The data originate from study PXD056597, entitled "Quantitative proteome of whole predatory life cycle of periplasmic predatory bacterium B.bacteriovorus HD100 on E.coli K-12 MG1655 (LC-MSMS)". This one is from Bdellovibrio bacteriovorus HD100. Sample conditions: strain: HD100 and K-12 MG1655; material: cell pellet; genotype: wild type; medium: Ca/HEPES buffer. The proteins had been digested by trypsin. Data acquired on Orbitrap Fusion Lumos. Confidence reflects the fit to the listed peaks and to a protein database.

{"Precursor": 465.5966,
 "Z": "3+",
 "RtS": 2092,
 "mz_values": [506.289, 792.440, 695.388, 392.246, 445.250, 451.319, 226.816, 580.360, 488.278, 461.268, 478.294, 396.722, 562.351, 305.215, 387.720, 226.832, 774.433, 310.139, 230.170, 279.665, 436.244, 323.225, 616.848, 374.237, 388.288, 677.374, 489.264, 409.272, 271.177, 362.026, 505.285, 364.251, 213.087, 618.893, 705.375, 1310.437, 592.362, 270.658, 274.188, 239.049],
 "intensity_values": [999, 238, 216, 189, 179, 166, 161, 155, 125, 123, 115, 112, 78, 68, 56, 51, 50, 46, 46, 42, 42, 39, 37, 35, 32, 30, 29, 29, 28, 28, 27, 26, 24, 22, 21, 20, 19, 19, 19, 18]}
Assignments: y1 at 451.319; y2 at 580.360; y3 at 695.388; y4 at 792.440; y4 2+ at 396.722; y5 2+ at 445.250; b1 at 392.246; b2 at 506.289; y2-H2O at 562.351; y3-H2O at 677.374; y4-H2O at 774.433; y4-H2O 2+ at 387.720; y5-H2O 2+ at 436.244; b2-H2O at 488.278; b2-NH3 at 489.264; a1 at 364.251; a2 at 478.294; int. PD at 213.087; int. PPD at 310.139; whole tag at 305.215
Putative IDs:
1. (+304.21)-SNPPDEK(+304.21) | 99%
PTMs: a TMTpro tag on the N-terminus and a TMTpro tag on K7
Formula: C48[13C]14H101N11[15N]4O20
Cleavages seen: 6 of 6
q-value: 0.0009
Protein: Putative metal-dependent hydrolase (Bd2896, Q6MJ87)
Location: 28-34